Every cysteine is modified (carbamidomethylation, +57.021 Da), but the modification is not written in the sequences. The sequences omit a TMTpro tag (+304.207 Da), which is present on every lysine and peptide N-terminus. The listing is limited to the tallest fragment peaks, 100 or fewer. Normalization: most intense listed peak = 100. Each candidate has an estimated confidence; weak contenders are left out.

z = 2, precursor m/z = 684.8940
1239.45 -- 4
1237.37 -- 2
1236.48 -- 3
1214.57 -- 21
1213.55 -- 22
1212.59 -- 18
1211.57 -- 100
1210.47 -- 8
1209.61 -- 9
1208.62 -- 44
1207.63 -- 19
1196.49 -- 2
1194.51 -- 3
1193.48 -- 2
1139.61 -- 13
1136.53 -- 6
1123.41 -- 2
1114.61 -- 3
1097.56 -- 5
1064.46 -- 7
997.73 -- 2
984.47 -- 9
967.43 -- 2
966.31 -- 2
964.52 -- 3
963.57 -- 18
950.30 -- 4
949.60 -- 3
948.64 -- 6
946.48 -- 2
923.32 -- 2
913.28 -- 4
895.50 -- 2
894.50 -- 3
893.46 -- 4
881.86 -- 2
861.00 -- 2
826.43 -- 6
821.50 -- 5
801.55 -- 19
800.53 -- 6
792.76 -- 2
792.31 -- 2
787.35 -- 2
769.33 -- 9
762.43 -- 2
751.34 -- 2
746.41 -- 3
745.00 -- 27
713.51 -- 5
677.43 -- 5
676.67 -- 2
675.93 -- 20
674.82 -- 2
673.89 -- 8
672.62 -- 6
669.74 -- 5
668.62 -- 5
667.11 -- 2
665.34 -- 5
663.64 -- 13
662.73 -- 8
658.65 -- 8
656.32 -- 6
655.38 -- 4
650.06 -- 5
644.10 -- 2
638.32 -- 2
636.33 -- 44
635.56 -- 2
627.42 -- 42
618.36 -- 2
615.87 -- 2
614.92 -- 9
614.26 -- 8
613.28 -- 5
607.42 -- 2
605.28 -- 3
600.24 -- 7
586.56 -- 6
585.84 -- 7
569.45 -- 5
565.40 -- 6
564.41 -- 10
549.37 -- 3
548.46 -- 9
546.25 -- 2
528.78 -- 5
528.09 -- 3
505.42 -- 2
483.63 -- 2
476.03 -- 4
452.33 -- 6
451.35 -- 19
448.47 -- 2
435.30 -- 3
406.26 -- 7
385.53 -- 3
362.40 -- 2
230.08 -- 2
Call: TYSLGSALRP
Chance of being right: 0.99
Runners-up: none found
Elemental formula: C55[13C]7H102N14[15N]2O18 | Precursor error: +0.1 ppm | Explained intensity: 19% | Backbone bonds with an ion: 8 of 9 | Protein: Vimentin (Vim, P20152) | Species: Mus musculus | Residues the ladder does not order: S6-A7
Fragment matches: b1 406.26, b2 569.45, y6 600.24, b9 2+ 627.42, b3-H2O 638.32, b3 656.32, precursor-H2O 2+ 675.93, y7 713.51, b4-H2O 751.34, b4 769.33, y8 800.53, b5 826.43, y9-NH3 946.48, y9 963.57, y9 isotope 964.52, b7 984.47, b8 1097.56

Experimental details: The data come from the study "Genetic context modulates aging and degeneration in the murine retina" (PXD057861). The origin of the sample is Mus musculus. Sample details: material: retina; mixed conditions: nine mouse strains at 4, 12 and 18 months, both sexes, plus pooled carrier channel. Digestion: trypsin. Spectra were acquired by CID fragmentation; the instrument was Orbitrap Eclipse. The fragment scans are low resolution (about ±0.5 m/z).